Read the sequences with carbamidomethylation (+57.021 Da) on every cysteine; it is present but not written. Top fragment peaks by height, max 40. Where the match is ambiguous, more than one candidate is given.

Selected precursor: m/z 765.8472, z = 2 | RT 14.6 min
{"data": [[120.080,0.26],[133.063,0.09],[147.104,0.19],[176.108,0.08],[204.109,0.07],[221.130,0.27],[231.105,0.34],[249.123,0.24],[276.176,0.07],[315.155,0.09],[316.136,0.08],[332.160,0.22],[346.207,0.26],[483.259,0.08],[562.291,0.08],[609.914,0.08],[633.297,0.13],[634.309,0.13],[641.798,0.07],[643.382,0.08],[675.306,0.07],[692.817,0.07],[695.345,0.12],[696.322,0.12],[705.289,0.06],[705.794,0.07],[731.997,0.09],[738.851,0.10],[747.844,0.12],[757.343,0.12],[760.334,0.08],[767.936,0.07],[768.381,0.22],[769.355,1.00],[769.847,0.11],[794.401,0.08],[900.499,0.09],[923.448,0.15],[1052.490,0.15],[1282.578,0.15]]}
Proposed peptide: FTTEEEVDYAAQK, very high
Modifications: none
Mass error: -5.7 ppm
Matched intensity: 35%
Cleavages seen: 6 of 12
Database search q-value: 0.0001
Protein: Cysteine desulfurase IscS (iscS, A0A7L9GGU3)
Order not fixed by the main ion series: F1-T2, T3-E4, D8-A10, A11-K13
Interpreted peaks:
  120.080 F immonium
  221.130 a2
  249.123 b2
  332.160 b3-H2O
  346.207 y3
  641.798 y11²⁺
  695.345 y6
  757.343 p-NH3²⁺
  794.401 y7
  923.448 y8
  1052.490 y9
  1282.578 y11

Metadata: The sample was prepared from Pseudomonas taiwanensis. Sample conditions: strain: VLB120; material: cells. Enzymatic digestion was performed using trypsin. Spectrometer: 6550 iFunnel Q-TOF LC/MS.